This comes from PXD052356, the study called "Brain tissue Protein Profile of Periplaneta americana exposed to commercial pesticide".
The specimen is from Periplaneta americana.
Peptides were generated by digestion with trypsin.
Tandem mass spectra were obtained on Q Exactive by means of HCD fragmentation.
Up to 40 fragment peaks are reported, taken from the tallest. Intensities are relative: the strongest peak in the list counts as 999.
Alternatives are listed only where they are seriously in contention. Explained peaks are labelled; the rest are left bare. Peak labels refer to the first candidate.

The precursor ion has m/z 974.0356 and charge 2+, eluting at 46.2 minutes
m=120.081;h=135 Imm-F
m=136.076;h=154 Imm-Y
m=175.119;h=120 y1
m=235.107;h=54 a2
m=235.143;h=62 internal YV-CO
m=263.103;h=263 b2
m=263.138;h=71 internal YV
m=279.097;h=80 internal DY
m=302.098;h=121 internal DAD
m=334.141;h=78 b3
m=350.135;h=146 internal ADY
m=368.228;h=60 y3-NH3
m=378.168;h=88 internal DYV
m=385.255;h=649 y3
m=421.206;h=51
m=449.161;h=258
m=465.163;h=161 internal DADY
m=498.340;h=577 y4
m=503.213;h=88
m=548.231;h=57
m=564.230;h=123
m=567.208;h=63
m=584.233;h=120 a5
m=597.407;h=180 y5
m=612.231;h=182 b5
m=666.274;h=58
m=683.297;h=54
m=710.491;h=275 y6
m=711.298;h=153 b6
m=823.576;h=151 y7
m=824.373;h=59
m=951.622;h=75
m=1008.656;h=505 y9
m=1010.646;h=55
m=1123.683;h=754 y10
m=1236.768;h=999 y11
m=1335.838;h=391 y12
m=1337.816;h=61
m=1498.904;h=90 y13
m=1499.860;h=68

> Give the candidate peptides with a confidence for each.
FDADYVIDGQILVLPIR (prob. 0.99)

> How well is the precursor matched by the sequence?
The error is +2.7 ppm, given a calculated m/z of 974.0329.